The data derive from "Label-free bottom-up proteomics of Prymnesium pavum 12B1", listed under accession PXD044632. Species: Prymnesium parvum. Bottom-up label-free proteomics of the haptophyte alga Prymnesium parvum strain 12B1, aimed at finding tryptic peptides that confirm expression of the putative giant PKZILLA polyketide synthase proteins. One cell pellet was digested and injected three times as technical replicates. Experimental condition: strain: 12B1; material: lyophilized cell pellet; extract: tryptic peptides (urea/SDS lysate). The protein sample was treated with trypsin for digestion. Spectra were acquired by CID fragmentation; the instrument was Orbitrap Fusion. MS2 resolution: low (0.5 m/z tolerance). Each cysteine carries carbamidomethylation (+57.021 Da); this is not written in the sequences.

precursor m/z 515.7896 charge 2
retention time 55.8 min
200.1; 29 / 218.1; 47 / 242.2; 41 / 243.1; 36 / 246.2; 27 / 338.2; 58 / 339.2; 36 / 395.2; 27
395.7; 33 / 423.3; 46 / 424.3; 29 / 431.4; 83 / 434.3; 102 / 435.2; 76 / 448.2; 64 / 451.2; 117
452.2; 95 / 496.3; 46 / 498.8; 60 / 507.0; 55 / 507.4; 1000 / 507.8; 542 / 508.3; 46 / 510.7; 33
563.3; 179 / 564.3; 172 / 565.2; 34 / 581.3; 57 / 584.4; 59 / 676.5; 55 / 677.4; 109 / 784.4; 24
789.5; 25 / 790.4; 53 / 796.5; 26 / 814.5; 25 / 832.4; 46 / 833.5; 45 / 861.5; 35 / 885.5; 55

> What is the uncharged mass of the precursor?
1029.565 Da [(m/z − 1.00728) × 2].

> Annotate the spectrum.
218.1  y2 +AK
434.3  y4 +TD
563.3  y5 +E
789.5  y7 +LL
395.2  y7++
242.2  b2 +QL
200.1  y2-H2O
885.5  y8-NH3
338.2  b3-NH3
451.2  b4-NH3
796.5  b7-NH3

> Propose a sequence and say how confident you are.
- QLLLETDAK [99%]

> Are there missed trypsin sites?
There are none.

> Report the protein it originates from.
V-type proton ATPase subunit a (AB1Y20_021583, A0AB34JLY0), residues 203 to 211.